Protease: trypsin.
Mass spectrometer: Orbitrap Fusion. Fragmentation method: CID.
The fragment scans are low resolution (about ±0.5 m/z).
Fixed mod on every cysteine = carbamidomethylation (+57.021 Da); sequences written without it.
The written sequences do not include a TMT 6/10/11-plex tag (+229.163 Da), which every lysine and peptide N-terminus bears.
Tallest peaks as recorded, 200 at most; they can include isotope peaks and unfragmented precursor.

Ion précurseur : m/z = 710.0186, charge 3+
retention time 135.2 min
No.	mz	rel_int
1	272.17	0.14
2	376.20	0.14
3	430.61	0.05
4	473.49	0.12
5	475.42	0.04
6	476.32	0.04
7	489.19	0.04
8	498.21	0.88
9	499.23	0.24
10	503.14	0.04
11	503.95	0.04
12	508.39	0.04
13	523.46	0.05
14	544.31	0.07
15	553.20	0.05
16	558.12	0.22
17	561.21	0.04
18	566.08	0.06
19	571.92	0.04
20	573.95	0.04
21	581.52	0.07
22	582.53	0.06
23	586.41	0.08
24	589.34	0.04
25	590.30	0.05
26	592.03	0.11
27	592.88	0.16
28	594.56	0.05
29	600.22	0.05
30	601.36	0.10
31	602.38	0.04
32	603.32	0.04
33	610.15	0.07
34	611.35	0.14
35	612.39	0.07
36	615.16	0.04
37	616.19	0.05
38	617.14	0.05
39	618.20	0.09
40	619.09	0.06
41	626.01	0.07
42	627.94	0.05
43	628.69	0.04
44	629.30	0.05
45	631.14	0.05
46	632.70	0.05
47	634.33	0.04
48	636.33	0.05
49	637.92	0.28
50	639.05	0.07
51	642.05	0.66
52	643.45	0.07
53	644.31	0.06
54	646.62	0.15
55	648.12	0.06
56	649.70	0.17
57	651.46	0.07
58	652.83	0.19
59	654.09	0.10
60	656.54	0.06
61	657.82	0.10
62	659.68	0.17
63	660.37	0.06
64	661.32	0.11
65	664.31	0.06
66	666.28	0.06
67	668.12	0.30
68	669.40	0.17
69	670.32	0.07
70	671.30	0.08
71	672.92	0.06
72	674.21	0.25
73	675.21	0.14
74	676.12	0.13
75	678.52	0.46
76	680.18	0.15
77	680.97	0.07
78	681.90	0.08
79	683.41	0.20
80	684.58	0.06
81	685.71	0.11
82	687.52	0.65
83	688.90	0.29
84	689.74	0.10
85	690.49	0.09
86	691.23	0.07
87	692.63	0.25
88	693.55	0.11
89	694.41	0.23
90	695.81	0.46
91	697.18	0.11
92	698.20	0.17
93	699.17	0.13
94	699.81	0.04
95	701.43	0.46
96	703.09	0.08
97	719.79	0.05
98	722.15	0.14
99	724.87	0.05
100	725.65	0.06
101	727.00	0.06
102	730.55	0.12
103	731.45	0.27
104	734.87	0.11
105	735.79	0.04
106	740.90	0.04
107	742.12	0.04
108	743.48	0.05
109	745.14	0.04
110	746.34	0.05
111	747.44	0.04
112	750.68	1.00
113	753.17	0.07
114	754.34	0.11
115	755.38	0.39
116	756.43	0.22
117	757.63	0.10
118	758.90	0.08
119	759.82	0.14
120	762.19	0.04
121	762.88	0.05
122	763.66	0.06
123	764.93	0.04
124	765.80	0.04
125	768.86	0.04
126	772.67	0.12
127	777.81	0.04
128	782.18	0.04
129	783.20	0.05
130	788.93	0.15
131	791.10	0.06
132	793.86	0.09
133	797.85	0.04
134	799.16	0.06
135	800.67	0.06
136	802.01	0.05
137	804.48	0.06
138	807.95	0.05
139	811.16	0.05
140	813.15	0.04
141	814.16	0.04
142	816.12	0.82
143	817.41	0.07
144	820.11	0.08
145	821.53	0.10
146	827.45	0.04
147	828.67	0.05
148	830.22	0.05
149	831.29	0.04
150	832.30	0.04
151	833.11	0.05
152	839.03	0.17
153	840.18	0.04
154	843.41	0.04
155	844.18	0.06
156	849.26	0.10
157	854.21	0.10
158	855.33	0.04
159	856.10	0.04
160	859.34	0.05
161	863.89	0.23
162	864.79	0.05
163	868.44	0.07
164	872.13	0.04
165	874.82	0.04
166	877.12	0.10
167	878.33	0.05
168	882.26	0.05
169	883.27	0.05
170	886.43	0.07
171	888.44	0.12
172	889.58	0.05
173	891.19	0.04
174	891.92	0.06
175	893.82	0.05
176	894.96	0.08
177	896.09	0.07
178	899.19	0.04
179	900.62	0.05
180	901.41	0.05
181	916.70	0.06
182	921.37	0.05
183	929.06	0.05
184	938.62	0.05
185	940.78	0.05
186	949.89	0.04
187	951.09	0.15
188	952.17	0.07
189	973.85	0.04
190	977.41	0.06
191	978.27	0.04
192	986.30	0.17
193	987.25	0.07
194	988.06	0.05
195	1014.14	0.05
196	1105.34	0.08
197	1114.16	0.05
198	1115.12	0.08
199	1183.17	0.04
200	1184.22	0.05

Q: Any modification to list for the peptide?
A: The answer is no.

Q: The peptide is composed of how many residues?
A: Residue count: 16.

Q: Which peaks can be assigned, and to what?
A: 272.17 -> y2 +PR, 498.21 -> y4 +PE, 611.35 -> y5 +L, 755.38 -> y7 +SG, 750.68 -> y12^2+, 637.92 -> b8^2+, 687.52 -> b9^2+ +V, 816.12 -> b12^2+ +SGL, 678.52 -> b9-H2O^2+, 499.23 -> y4 13C, 612.39 -> y5 13C, 756.43 -> y7 13C

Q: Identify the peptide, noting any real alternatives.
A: ILGDCYYCVSGLPEPR
Reliability: 0.99
Alternative assignments: none close

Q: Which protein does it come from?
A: Adenylate cyclase type 8 (ADCY8, P40145), residues 460 to 475.

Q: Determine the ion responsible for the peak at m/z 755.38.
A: m/z 755.38 represents y7, namely the last 7 residues (SGLPEPR), charge 1+.